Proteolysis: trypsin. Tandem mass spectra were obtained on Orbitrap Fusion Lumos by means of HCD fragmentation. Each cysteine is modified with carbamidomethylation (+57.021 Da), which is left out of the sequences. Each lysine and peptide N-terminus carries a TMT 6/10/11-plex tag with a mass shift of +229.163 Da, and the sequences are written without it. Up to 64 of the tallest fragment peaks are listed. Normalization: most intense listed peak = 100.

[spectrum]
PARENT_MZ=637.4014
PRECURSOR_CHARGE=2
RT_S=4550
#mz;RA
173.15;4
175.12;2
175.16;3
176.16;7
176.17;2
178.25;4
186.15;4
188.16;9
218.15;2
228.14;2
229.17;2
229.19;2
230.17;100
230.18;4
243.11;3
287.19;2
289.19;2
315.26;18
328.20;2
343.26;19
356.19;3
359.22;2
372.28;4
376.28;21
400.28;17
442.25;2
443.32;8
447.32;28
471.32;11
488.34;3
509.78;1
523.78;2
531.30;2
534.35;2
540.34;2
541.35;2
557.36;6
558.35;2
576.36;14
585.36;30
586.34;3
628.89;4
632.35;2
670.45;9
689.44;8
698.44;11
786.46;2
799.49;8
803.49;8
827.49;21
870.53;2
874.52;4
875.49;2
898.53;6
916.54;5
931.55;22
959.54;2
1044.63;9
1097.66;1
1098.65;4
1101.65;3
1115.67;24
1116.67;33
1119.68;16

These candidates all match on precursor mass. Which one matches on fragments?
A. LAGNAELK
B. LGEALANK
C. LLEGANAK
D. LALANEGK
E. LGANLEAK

Answer E: LGANLEAK. How many b and y ions match? 8 for A, 6 for B, 6 for C, 4 for D and 14 for E.

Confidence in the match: confident
Ions assigned:
230.17	cleaved tag
585.36	b4
447.32	y2
931.55	y7
376.28	y1
827.49	b6
343.26	b1
315.26	a1
400.28	b2
576.36	y3
471.32	b3
698.44	b5
670.45	a5
443.32	a3
803.49	y5
799.49	a6
689.44	y4
898.53	b7
557.36	a4
874.52	y6
628.89	prec-NH3²⁺
372.28	a2
243.11	GAN internal
356.19	GANL internal
786.46	y5-NH3
558.35	y3-H2O
870.53	a7
228.14	NL internal